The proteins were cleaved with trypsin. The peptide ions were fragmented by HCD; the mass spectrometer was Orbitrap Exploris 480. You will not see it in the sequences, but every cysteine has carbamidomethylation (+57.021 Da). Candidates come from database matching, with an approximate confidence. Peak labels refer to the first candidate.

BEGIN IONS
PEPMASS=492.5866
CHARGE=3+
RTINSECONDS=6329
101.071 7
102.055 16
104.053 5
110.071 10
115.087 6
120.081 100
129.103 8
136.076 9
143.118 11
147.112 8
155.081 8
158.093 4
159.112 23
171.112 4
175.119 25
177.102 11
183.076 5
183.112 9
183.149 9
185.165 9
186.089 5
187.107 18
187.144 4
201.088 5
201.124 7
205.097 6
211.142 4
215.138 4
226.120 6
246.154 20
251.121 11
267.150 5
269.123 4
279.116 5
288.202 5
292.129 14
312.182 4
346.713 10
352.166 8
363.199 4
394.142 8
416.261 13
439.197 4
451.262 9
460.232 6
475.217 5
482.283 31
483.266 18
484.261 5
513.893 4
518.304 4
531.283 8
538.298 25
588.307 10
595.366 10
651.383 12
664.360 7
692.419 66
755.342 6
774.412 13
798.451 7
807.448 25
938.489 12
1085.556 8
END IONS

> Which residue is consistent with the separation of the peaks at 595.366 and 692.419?
For a gap of 97.053, the match is proline (P), with residue mass 97.053.

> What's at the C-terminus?
Arginine (R).

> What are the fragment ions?
175.12 y1
482.28 y4
595.37 y5
692.42 y6
346.71 y6^2
807.45 y7
938.49 y8
1085.56 y9
187.11 b2
158.09 y1-NH3
226.12 b3-H2O
159.11 a2
143.12 int. LG-CO
171.11 int. LG
177.10 int. GF-CO
183.15 int. PL-CO
205.10 int. GF
211.14 int. PL
251.12 int. FM-CO
279.12 int. FM
292.13 int. SGF
352.17 int. GFF
394.14 int. FMD
439.20 int. SGFF
518.30 int. PLGIH
104.05 imm(M)
110.07 imm(H)
120.08 imm(F)

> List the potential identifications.
- VSGFFMDPLGIHR [0.99]